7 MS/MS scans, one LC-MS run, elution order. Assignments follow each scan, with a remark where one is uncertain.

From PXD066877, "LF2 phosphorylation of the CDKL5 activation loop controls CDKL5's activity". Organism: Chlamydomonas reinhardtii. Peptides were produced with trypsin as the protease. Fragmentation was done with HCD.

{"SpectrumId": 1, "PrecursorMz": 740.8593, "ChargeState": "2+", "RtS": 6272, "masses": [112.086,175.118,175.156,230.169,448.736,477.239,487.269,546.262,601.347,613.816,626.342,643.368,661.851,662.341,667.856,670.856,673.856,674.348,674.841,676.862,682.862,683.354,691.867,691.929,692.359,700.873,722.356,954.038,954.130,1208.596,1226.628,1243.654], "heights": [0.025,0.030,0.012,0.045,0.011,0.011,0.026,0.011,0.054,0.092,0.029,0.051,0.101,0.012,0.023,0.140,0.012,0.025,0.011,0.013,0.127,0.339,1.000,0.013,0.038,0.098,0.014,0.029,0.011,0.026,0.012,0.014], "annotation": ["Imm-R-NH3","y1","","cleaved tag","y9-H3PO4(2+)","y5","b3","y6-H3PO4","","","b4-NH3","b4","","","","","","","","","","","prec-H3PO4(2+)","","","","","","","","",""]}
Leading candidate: [+229.1629]-AGERPPS[+79.9663]ASGSR, probability 80%; [+229.1629]-AGERPPSAS[+79.9663]GSR, probability 5%
The site of the modification is ambiguous.

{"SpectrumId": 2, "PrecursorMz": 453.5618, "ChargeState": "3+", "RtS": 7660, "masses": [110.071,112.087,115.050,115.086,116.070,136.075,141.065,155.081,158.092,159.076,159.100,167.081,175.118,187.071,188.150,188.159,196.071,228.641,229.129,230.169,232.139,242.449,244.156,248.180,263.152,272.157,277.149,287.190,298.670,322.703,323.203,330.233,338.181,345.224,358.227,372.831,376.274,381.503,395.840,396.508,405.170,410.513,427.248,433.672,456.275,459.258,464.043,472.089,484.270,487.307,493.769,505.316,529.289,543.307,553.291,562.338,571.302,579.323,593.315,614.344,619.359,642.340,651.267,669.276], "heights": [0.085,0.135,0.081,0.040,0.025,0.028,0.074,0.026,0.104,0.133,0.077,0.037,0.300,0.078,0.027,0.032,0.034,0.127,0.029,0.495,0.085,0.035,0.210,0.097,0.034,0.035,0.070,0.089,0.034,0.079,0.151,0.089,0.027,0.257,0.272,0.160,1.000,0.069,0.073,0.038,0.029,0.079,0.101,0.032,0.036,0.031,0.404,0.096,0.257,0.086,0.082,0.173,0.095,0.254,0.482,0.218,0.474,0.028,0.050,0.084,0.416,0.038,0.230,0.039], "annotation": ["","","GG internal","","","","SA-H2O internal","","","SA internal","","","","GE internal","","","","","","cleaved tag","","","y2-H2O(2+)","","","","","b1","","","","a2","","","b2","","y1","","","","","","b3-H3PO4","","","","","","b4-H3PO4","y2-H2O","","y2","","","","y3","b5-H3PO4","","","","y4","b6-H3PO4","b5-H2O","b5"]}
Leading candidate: [+229.1629]-GAS[+79.9663]GSAGGEK[+229.1629], probability 98%

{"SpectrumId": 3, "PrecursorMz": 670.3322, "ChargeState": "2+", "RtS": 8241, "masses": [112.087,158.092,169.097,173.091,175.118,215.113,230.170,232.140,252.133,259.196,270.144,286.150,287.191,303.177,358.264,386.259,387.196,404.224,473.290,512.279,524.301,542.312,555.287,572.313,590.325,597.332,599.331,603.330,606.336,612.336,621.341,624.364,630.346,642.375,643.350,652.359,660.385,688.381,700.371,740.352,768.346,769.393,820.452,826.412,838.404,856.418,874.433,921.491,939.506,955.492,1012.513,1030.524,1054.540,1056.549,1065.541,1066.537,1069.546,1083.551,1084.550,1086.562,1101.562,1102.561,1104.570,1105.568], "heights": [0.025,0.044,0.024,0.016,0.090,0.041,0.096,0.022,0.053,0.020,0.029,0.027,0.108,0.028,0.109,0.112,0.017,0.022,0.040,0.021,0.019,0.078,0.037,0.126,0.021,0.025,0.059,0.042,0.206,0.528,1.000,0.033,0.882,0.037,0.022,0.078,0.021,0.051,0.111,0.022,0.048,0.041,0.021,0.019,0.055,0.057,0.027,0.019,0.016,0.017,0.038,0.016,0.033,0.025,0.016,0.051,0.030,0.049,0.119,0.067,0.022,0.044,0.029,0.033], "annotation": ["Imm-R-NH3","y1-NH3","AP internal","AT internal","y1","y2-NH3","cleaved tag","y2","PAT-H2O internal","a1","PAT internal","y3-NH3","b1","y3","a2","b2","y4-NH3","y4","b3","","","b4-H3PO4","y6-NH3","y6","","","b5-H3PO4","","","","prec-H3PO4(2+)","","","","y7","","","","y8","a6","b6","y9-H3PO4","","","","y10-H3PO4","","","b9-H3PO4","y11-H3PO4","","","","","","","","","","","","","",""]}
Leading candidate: [+229.1629]-GVSS[+79.9663]GAPATAGR, probability 99%

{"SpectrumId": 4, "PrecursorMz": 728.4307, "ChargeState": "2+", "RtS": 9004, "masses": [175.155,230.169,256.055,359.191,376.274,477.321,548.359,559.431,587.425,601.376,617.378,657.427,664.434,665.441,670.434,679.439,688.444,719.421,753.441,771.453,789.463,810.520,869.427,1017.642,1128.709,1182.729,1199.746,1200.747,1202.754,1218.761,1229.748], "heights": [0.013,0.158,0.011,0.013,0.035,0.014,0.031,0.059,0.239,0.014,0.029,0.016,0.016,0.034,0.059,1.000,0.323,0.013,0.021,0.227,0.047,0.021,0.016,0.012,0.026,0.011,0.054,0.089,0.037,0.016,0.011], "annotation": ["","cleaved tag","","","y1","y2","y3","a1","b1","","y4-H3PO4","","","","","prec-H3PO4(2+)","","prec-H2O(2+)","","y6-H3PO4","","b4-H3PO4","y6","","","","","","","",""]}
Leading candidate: [+229.1629]-K[+229.1629]PGS[+79.9663]ATK[+229.1629], probability 99%

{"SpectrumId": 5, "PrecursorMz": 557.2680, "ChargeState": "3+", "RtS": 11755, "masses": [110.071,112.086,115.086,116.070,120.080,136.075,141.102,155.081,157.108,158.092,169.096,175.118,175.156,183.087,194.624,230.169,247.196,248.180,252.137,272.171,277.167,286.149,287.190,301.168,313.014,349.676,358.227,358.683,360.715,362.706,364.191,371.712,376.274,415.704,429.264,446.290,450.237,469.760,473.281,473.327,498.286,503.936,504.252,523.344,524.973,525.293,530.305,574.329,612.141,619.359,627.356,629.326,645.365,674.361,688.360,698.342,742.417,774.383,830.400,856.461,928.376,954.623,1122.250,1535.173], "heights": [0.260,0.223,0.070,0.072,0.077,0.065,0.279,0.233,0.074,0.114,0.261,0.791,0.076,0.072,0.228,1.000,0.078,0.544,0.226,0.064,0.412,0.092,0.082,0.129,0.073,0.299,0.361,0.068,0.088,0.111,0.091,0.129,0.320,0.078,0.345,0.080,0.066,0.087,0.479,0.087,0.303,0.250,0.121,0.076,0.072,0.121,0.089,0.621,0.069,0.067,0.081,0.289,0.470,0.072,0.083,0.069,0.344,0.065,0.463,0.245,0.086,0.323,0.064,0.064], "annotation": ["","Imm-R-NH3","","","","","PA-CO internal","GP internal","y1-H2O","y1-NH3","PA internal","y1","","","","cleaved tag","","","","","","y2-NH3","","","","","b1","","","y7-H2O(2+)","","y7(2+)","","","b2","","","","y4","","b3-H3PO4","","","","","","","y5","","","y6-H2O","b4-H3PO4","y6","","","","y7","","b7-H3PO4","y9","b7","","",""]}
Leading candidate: [+229.1629]-QAS[+79.9663]MSGGPATGLQR, probability 85%; [+229.1629]-QASMS[+79.9663]GGPATGLQR, probability 15%
The site of the modification is ambiguous.

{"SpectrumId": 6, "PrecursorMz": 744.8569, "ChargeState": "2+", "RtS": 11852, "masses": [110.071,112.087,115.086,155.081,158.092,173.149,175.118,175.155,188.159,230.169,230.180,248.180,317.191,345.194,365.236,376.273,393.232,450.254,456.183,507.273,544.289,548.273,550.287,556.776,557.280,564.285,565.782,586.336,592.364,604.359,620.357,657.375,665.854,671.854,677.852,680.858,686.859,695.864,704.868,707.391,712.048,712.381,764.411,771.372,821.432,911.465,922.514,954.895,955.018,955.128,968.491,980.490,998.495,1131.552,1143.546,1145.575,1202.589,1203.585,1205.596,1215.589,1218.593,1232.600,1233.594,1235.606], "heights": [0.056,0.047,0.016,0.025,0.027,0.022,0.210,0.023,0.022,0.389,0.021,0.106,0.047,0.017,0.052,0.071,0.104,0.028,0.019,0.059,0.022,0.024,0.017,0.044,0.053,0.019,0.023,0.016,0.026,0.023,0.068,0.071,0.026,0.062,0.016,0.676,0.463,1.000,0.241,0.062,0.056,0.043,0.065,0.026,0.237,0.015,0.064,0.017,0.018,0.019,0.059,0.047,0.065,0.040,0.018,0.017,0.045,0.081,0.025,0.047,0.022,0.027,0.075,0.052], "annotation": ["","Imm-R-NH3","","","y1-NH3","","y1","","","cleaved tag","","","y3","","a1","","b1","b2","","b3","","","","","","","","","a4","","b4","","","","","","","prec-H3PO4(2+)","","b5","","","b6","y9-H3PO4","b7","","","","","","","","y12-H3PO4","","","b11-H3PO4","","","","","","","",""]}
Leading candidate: [+229.1629]-YGGLSGGPSS[+79.9663]AAR, probability 60%; [+229.1629]-YGGLSGGPS[+79.9663]SAAR, probability 35%
The site of the modification is ambiguous.

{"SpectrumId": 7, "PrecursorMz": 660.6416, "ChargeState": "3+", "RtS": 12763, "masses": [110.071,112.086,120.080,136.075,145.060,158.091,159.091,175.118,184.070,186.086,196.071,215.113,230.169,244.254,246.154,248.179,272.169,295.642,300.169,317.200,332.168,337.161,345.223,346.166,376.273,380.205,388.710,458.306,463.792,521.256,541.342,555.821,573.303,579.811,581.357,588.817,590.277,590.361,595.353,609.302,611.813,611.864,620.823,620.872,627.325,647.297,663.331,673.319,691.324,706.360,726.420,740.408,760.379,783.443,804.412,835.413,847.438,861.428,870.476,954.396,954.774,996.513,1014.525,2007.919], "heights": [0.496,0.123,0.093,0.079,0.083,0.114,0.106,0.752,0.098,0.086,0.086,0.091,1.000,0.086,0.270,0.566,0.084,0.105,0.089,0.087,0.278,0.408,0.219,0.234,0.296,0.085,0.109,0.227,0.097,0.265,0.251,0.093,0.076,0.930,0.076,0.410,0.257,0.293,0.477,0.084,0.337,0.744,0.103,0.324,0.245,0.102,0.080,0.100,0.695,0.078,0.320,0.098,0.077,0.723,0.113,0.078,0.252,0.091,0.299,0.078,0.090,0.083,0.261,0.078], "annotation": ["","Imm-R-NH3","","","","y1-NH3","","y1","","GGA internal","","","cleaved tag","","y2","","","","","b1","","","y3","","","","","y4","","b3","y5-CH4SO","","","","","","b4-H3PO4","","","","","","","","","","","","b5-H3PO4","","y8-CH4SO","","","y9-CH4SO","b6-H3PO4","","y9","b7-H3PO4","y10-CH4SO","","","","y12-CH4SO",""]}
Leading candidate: [+229.1629]-SM[+15.9949]GS[+79.9663]TLGSSGGGAM[+15.9949]LVAR, probability 90%; [+229.1629]-SM[+15.9949]GST[+79.9663]LGSSGGGAM[+15.9949]LVAR, probability 5%
The site of the modification is ambiguous.